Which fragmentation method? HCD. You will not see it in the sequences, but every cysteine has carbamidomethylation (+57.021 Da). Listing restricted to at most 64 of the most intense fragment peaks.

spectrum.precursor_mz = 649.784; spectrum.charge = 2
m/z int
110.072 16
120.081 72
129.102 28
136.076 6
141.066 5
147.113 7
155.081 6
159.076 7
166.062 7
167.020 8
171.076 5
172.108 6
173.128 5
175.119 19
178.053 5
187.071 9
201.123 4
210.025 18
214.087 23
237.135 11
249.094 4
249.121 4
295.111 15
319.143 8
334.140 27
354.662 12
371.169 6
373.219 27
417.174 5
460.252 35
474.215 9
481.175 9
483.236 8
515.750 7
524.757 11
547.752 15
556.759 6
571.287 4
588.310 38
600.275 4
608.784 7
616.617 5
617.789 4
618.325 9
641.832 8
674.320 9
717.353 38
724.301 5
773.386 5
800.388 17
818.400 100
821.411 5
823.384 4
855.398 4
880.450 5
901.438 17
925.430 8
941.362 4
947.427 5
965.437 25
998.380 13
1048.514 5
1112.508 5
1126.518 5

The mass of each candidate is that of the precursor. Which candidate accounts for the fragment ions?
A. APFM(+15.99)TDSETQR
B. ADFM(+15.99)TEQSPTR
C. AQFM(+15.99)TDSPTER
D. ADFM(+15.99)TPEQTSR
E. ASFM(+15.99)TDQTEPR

Candidate B. The matched b and y ions number 1 for A, 12 for B, 1 for C, 9 for D and 2 for E.

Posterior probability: 0.99
Peak labels: 120.081 is Imm-F, 159.076 is a2, 175.119 is y1, 187.071 is b2, 295.111 is internal FM(+15.99), 334.140 is b3, 373.219 is y3, 417.174 is b4-CH4SO, 460.252 is y4, 474.215 is y8-H2O++, 481.175 is b4, 524.757 is y9-CH4SO++, 547.752 is y9-H2O++, 556.759 is y9++, 571.287 is y5-NH3, 588.310 is y5, 617.789 is parent-CH4SO++, 717.353 is y6, 800.388 is y7-H2O, 818.400 is y7, 901.438 is y8-CH4SO, 947.427 is y8-H2O, 965.437 is y8, 1112.508 is y9